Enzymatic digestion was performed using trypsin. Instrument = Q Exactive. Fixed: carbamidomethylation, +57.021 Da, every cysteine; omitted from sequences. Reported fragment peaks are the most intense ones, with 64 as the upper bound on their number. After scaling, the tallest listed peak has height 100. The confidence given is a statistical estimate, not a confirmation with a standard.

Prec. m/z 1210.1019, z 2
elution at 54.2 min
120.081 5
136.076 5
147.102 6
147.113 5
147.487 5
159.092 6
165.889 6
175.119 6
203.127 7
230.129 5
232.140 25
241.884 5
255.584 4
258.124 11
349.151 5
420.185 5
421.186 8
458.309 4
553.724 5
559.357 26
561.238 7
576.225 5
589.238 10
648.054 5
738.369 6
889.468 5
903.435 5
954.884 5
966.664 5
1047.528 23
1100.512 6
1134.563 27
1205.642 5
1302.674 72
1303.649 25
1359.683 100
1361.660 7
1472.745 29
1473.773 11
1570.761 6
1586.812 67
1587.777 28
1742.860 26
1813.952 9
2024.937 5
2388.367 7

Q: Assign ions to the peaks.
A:
175.12 y1 +R
232.14 y2 +G
458.31 y4 +LI
559.36 y5 +T
889.47 y8 +NTD
1047.53 y10 +GT
1134.56 y11 +S
1302.67 y13 +PA
1359.68 y14 +G
1472.75 y15 +L
1586.81 y16 +N
1813.95 y19 +AGV
258.12 b2 +WA
421.19 b3 +Y
589.24 b5-NH3
1100.51 b11-NH3
230.13 a2
349.15 internal-YAN
420.19 internal-AYAN
136.08 Y immonium
159.09 W immonium

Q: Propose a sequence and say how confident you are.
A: WAYANAGVNLGPASGTNTDTLIGR
Assignment confidence: 0.99

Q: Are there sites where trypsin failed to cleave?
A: It has none.